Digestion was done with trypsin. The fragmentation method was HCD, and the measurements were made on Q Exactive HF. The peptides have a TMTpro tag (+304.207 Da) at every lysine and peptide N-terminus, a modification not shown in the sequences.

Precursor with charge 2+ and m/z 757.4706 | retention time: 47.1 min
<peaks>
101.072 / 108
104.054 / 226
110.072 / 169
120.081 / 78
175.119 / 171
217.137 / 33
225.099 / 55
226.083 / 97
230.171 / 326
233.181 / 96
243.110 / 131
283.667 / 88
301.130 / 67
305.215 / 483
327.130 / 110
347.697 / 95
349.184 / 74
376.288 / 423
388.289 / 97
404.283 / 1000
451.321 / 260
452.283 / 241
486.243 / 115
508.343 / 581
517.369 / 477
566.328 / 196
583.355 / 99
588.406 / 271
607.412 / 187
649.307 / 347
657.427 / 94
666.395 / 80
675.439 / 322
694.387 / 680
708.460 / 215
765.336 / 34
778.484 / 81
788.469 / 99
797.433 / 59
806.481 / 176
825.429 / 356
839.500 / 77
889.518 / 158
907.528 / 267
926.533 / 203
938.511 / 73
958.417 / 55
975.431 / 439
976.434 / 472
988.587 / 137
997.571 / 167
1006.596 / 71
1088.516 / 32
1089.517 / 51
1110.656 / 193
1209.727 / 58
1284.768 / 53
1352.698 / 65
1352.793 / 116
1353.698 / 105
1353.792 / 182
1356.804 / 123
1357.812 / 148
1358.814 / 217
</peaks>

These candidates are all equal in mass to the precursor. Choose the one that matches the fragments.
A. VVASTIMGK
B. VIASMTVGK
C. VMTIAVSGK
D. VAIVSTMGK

The answer is VIASMTVGK, option B. Compare the matched b and y ions: 5 for A, 15 for B, 5 for C and 7 for D.

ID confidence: secure, 99%
Peaks accounted for: 451.321 is y1 | 508.343 is y2 | 607.412 is y3 | 708.460 is y4 | 839.500 is y5 | 926.533 is y6 | 997.571 is y7 | 1110.656 is y8 | 404.283 is b1 | 517.369 is b2 | 588.406 is b3 | 675.439 is b4 | 806.481 is b5 | 907.528 is b6 | 1006.596 is b7 | 657.427 is b4-H2O | 788.469 is b5-H2O | 889.518 is b6-H2O | 988.587 is b7-H2O | 376.288 is a1 | 778.484 is a5 | 104.054 is Imm-M | 305.215 is cleaved tag
Probable co-eluting peptide: FNQMLNQIPNDYHSSR (3+, m/z 756.72): 175.119 is y1 | 349.184 is y3 | 486.243 is y4 | 566.328 is b2 | 649.307 is y5 | 694.387 is b3 | 825.429 is b4 | 938.511 is b5 | 975.431 is y8 | 1088.516 is y9